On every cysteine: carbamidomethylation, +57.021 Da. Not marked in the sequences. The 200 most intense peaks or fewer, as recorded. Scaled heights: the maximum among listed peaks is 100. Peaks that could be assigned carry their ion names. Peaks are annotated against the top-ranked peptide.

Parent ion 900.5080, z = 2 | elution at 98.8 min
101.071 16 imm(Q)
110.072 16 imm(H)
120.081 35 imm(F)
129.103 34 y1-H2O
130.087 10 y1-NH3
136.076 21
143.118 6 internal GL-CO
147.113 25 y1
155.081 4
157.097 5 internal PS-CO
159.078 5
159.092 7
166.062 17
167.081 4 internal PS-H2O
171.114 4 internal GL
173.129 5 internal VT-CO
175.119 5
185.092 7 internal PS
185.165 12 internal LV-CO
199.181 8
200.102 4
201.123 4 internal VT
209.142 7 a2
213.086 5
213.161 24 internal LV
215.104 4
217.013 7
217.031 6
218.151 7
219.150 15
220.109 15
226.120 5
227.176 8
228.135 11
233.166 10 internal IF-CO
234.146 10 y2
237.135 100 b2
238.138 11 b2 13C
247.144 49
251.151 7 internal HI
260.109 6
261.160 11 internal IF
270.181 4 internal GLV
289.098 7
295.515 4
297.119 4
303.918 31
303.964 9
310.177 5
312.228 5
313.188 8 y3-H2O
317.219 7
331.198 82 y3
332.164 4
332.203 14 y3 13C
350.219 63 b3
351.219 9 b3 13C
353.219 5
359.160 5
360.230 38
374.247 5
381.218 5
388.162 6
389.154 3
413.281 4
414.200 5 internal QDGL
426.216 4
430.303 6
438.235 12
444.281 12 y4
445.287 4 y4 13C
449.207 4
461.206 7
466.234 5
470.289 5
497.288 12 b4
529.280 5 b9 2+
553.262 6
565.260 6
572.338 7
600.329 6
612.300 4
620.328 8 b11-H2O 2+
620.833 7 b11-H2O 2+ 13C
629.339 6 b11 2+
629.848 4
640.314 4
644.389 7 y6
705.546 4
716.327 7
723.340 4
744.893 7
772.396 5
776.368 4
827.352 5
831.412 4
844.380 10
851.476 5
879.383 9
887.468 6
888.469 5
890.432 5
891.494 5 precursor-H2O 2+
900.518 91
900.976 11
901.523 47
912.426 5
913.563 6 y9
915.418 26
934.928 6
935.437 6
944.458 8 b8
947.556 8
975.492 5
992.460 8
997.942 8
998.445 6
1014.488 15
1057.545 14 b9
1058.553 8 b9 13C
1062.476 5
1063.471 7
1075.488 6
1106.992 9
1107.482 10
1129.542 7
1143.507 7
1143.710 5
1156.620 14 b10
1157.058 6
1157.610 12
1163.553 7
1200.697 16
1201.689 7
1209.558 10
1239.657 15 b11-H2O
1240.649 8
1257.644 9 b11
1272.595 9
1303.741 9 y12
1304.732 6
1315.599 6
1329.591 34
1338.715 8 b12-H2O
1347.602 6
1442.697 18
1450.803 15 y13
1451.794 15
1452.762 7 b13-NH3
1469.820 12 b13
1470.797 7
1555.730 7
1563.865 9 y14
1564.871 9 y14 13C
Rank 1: VHIFFQDGLVTVIPSK, probability 0.99
Modified residues: none
Elemental formula: C86H134N20O22
Calculated monoisotopic mass: 1798.9982 Da
Matched intensity: 43%
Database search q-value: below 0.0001
Protein match: Mucin-2 (Fcgbp, E9Q9C6)
Protein positions: 2472-2487
Taxon: Mus musculus
Order not fixed by the main ion series: V1-H2, F5-D7

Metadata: Origin (species): Mus musculus. The sample: genotype: wild type; health: healthy. Protease used: trypsin. Fragment spectra were generated by HCD and measured on Q Exactive HF-X.